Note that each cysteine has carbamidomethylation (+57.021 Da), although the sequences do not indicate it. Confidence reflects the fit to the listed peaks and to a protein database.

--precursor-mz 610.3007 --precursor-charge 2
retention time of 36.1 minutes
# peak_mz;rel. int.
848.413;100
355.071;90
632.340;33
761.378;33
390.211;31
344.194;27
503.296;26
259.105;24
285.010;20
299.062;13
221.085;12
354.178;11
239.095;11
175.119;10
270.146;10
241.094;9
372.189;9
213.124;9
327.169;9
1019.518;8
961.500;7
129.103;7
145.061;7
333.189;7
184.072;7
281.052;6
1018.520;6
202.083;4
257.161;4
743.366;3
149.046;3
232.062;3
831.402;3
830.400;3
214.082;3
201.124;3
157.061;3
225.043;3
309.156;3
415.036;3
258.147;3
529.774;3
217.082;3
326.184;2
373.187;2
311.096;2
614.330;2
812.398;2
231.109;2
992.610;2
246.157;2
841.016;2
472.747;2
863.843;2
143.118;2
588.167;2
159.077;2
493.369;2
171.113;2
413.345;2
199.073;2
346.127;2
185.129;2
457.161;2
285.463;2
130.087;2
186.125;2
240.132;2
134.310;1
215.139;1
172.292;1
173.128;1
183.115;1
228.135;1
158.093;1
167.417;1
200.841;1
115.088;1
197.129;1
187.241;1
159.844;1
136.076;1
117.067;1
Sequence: SGGGLSEELGSAR
Probability: 0.99
PTMs: none
Elemental formula: C48H82N16O21
Monoisotopic mass: 1218.5840 Da
Precursor mass error: +2.3 ppm
Cleavages seen: 11 of 12
Protein match: Histone-lysine N-methyltransferase EHMT2 (EHMT2, Q96KQ7)
Residues: 232-244
Taxon: Homo sapiens
Annotation:
117.067  a2
143.118  internal GL-CO
145.061  b2
158.093  y1-NH3
159.077  internal SA
171.113  internal GL
173.128  internal LS-CO
175.119  y1
183.115  internal LS-H2O
184.072  b3-H2O
199.073  internal SE-H2O
201.124  internal LS
202.083  b3
217.082  internal SE
228.135  internal GGL
231.109  a4
241.094  b4-H2O
246.157  y2
258.147  internal GLS
259.105  b4
333.189  y3
344.194  a5
346.127  internal SEE
354.178  b5-H2O
372.189  b5
373.187  y4-NH3
390.211  y4
503.296  y5
614.330  y6-H2O
632.340  y6
743.366  y7-H2O
761.378  y7
830.400  b9
831.402  b9 M+1
848.413  y8
961.500  y9
1018.520  y10
1019.518  y10 M+1

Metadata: The analysed material came from Homo sapiens. Spectra were acquired by HCD fragmentation.